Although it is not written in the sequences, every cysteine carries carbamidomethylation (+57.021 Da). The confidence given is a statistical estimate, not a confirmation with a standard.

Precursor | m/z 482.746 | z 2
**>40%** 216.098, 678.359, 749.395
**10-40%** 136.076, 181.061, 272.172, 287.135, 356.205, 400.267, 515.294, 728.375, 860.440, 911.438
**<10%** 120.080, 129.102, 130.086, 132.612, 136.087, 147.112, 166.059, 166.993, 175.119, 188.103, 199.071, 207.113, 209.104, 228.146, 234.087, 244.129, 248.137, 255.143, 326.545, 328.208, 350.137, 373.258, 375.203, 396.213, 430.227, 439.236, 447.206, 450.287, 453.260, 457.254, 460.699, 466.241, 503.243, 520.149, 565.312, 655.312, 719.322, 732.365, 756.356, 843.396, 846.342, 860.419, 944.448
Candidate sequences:
1. SQAYDKPR, probability 99%
Mods: none | Cleavages seen: 7 of 7 | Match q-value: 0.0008 | Protein's organism: Trichoplusia ni | Neutral mass: 963.477 Da | Cleavage: one end was not made by the enzyme | Order taken from the database: none
Matched peaks: 175.119: y1 | 272.172: y2 | 400.267: y3 | 515.294: y4 | 678.359: y5 | 749.395: y6 | 375.203: y6++ | 439.236: y7++ | 216.098: b2 | 287.135: b3 | 255.143: y2-NH3 | 732.365: y6-NH3 | 860.419: y7-NH3 | 430.227: y7-H2O++ | 199.071: b2-NH3 | 188.103: a2 | 244.129: internal-DK | 350.137: internal-AYD | 136.076: Imm-Y

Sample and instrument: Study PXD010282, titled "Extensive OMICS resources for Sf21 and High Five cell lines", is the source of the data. The study covers Spodoptera frugiperda and Trichoplusia ni. Recorded for this sample: strain: High Five; material: cells; extract: tryptic peptides, high pH reversed-phase prefractionated; method: MaxQuant Andromeda peak list, HCD FTMS. Protease used: trypsin. The peak lists were processed by MaxQuant, which moves fragments of known charge to their 1+ m/z.